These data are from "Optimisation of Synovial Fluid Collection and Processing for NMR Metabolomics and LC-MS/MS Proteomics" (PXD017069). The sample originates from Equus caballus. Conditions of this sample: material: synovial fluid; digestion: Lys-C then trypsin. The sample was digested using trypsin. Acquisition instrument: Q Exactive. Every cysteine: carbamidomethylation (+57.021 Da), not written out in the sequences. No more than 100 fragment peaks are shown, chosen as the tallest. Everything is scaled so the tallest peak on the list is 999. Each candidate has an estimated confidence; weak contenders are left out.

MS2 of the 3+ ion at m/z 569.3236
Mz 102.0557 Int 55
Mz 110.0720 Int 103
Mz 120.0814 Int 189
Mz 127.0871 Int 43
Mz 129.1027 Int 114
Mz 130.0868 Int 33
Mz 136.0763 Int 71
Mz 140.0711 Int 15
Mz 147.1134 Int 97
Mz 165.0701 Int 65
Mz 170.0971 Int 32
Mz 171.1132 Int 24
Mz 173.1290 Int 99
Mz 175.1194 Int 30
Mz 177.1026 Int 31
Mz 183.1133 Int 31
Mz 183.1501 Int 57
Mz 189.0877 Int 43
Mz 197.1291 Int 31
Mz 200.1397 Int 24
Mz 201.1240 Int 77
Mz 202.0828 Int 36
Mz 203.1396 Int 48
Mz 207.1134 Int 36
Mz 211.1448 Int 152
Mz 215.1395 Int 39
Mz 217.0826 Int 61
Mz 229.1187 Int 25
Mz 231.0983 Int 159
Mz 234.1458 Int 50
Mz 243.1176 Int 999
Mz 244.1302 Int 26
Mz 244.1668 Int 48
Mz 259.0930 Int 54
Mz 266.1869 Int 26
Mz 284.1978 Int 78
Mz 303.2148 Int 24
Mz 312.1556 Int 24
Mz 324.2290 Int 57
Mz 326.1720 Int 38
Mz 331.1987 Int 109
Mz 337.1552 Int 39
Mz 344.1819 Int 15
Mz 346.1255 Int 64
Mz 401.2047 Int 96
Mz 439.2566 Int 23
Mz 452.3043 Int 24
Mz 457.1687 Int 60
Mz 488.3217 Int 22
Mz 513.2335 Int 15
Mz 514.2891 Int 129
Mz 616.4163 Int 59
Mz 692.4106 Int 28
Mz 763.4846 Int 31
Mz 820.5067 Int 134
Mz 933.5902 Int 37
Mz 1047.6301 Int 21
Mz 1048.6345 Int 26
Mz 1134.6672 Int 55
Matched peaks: 102.0557 immonium E | 120.0814 immonium F | 129.1027 y_1-H2O+ | 130.0868 y_1-NH3+ | 147.1134 y_1+ | 173.1290 a_2+ | 183.1133 b_2-H2O+ | 200.1397 y_3-NH3++ | 201.1240 b_2+ | 303.2148 y_2+ | 312.1556 b_3-H2O+ | 346.1255 int. SEE | 616.4163 y_5+ | 763.4846 y_6+ | 820.5067 y_7+ | 933.5902 y_8+ | 1047.6301 y_9+ | 1048.6345 y_9+ isotope | 1134.6672 y_10+
First choice: LSEEISNLGFSLLRK
Certainty: confident, 99%
Close rivals: none in contention
Modifications: none | Precursor mass error: +4.6 ppm | Backbone bonds with an ion: 9 of 14 | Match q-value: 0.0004 | Taxon: Equus caballus | Observed mass: 1704.949 Da